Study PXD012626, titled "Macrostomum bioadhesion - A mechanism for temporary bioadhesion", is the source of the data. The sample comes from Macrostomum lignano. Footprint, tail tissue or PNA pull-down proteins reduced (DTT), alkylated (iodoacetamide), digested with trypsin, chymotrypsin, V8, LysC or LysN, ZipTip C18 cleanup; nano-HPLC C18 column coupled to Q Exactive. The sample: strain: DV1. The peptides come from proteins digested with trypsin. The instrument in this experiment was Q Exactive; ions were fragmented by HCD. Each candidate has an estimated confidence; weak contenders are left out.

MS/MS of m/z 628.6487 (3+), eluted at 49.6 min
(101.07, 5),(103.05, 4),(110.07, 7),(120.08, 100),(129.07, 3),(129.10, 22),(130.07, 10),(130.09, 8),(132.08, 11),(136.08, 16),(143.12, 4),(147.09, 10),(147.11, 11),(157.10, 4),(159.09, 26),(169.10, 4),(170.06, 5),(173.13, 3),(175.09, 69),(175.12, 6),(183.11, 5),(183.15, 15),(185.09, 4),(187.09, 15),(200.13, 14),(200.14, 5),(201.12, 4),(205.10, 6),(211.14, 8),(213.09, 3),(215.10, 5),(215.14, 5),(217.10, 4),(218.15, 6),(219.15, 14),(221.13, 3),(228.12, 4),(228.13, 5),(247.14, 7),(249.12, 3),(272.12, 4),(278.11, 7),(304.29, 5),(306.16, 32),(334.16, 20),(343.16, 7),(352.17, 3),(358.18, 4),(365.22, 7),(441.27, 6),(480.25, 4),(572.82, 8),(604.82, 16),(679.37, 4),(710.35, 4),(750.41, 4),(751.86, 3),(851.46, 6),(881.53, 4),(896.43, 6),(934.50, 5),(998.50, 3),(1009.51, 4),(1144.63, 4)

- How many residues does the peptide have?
  Peptide length = 17 residues.

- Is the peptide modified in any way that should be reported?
  Yes, record oxidation on M9.

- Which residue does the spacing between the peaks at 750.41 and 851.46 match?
  Between the peaks lies a gap of 101.05, matching threonine (T), for which the residue mass is 101.05.

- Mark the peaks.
  * 147.11 = y1
* 218.15 = y2
* 365.22 = y3
* 183.11 = y3(2+)
* 480.25 = y4
* 679.37 = y6
* 750.41 = y7
* 851.46 = y8
* 998.50 = y9
* 604.82 = y11(2+)
* 334.16 = b2
* 129.10 = y1-H2O
* 130.09 = y1-NH3
* 200.14 = y2-H2O
* 201.12 = y2-NH3
* 934.50 = y9-CH4SO
* 1144.63 = y11-CH4SO
* 572.82 = y11-CH4SO(2+)
* 751.86 = b14-NH3(2+)
* 306.16 = a2
* 101.07 = int AG-CO
* 129.07 = int AG
* 157.10 = int GV
* 183.15 = int PL-CO
* 185.09 = int DP-CO
* 211.14 = int PL
* 213.09 = int DP
* 215.10 = int VD
* 228.13 = int AGV
* 272.12 = int GVD
* 343.16 = int AGVD
* 358.18 = int PLM(ox)
* 120.08 = immonium F
* 159.09 = immonium W

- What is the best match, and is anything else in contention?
  1. FWAGVDPLM(ox)TAAKDFAK, confident, 98%

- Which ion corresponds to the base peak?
  You are looking at immonium F at m/z 120.08, which corresponds to the immonium ion of phenylalanine.

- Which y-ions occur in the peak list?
  y1, y2, y3, y4, y6, y7, y8, y9 and y11.

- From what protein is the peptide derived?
  VWFD domain-containing protein (A0A1I8H5S9), residues 1771 to 1787 (not unique: other genes encoding it, 3).